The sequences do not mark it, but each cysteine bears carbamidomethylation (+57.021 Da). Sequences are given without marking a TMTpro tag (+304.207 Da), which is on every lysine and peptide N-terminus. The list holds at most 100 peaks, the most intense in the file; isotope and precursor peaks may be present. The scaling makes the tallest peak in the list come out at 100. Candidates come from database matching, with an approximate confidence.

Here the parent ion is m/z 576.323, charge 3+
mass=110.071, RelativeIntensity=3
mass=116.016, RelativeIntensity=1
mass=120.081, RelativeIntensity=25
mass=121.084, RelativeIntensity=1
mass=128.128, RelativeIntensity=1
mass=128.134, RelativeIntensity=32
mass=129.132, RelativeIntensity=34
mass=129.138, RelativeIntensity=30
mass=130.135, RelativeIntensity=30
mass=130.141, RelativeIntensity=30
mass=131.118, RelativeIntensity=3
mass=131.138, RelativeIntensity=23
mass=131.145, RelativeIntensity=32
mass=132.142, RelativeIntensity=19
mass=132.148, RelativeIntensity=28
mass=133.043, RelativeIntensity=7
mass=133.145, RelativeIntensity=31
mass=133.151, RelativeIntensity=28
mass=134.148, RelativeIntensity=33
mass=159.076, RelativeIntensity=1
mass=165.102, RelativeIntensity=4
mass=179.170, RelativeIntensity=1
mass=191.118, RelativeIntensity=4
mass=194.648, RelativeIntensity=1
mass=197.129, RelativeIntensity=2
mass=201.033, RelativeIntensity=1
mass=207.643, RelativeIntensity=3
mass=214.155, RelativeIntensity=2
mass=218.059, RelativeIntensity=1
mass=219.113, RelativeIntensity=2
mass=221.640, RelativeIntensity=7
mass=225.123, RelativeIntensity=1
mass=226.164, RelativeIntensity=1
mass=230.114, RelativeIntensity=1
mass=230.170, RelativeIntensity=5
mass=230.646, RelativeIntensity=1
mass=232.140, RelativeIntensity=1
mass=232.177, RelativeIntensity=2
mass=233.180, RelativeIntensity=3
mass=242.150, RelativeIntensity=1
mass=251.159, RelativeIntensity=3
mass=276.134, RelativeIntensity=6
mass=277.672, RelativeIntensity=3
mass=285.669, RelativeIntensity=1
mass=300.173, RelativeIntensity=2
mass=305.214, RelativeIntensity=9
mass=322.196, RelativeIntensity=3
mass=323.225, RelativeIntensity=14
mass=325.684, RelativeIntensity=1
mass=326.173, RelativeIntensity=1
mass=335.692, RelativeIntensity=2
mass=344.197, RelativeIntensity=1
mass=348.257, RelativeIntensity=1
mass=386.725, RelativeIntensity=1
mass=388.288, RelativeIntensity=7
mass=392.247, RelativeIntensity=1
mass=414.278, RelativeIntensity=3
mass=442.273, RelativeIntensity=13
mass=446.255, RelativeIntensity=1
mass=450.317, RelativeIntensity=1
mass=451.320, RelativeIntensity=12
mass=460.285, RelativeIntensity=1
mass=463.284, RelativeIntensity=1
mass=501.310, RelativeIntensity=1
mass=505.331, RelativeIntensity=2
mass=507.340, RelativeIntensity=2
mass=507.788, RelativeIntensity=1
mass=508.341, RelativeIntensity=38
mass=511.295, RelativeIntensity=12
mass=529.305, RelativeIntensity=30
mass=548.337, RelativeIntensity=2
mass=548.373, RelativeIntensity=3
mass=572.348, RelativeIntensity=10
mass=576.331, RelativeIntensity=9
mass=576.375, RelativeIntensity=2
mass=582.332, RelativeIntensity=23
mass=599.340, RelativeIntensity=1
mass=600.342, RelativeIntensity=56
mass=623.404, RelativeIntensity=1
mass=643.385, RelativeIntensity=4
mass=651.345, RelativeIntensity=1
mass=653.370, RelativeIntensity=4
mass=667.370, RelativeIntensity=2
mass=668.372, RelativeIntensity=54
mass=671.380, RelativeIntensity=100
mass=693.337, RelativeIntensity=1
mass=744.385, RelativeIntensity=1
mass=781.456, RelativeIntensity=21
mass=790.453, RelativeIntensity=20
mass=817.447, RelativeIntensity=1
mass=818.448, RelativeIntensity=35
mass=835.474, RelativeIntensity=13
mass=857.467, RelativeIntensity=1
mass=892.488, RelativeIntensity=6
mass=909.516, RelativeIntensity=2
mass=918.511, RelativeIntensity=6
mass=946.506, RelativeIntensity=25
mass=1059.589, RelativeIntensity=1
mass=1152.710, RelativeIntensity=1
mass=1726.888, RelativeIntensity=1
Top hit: HSAAFQLCGK
P(correct): 99%
Modifications: only the fixed ones | From protein: E3 ubiquitin-protein ligase (Ubr1, D5MTG9) | Organism: Rattus norvegicus | Residues whose order the peaks leave open: none
Peak assignments:
110.07: immonium H
120.08: immonium F
121.08: immonium F 13C
128.13: tag reporter
128.13: tag reporter
129.13: tag reporter
129.14: tag reporter
130.14: tag reporter
130.14: tag reporter
131.14: tag reporter
131.15: tag reporter
132.14: tag reporter
132.15: tag reporter
133.04: immonium C(cam)
133.15: tag reporter
133.15: tag reporter
134.15: tag reporter
159.08: SA internal
191.12: AF-CO internal
214.16: QL-CO internal
218.06: CG internal
219.11: AF internal
221.64: b1 2+
226.16: y1 2+
230.11: SAA internal
242.15: QL internal
276.13: FQ internal
305.21: whole tag
326.17: y3-NH3 2+
414.28: a1
442.27: b1
451.32: y1
501.31: a2
508.34: y2
511.30: b2-H2O
529.31: b2
572.35: a3
582.33: b3-H2O
600.34: b3
643.39: a4
651.35: y3-NH3
653.37: b4-H2O
668.37: y3
671.38: b4
781.46: y4
790.45: a5
818.45: b5
892.49: y5-NH3
909.52: y5
918.51: a6
946.51: b6
1059.59: b7

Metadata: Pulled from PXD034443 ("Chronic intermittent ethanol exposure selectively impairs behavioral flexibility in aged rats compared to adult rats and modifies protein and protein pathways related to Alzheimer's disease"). Sample origin: Rattus norvegicus. The sample: material: hippocampus; time: aged (70 weeks old at start); tmt mix: ethanol gavage and water gavage rats; fraction: 12. The proteins had been digested by trypsin. Measurements were performed with Q Exactive HF as the instrument.